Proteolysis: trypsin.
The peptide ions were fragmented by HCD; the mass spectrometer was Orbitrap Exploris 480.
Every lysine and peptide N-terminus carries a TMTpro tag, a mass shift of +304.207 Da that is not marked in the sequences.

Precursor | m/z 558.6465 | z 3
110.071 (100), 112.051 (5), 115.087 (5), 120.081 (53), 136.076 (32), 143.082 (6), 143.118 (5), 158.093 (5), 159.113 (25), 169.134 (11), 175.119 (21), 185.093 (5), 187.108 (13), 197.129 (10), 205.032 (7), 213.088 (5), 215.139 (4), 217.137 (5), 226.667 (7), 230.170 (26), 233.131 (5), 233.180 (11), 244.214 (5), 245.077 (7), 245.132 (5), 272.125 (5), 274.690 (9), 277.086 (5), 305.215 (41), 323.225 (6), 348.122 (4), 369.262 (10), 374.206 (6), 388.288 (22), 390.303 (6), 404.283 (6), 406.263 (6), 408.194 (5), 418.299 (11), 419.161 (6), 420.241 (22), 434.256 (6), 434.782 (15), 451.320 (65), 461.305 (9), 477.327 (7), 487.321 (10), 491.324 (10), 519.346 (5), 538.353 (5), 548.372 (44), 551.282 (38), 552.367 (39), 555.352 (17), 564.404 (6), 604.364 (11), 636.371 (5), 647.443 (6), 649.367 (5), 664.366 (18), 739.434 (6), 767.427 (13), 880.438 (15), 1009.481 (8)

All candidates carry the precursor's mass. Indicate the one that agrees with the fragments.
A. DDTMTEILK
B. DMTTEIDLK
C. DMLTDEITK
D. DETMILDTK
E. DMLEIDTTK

The peptide is DMLTDEITK (C).

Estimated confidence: secure
Labelled peaks: [(305.215, "intact tag"), (420.241, "b1"), (451.320, "y1"), (551.282, "b2"), (552.367, "y2"), (636.371, "a3"), (647.443, "y3-H2O"), (664.366, "b3"), (880.438, "b5"), (1009.481, "b6")]